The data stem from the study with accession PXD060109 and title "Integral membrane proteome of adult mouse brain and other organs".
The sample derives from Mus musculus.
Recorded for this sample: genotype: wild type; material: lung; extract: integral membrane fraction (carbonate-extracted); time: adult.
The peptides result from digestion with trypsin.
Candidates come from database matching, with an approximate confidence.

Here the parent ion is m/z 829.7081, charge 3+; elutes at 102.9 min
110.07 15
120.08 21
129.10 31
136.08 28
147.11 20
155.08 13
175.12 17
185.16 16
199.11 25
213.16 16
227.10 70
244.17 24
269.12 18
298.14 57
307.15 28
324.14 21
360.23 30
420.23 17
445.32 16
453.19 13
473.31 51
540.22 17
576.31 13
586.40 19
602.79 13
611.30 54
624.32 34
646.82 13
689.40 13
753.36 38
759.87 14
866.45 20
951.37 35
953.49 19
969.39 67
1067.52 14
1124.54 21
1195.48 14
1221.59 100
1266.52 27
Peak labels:
H immonium: 110.07
F immonium: 120.08
y(1)-H2O: 129.10
y(1): 147.11
internal PG: 155.08
internal TP: 199.11
internal PE: 227.10
internal PGN: 269.12
internal PEA: 298.14
y(2): 307.15
b(2): 324.14
y(3): 420.23
b(3): 453.19
b(4): 540.22
y(11)-NH3 2+: 602.79
y(11) 2+: 611.30
y(5): 624.32
y(12) 2+: 646.82
y(6): 753.36
y(14) 2+: 759.87
y(7): 866.45
b(8)-H2O: 951.37
y(8): 953.49
b(8): 969.39
y(9): 1067.52
y(10): 1124.54
b(10): 1195.48
y(11): 1221.59
b(11): 1266.52
Rank 1: WHESPC[Propionamide]GTPEAPGNSIEGFLC[Carbamidomethyl]K - medium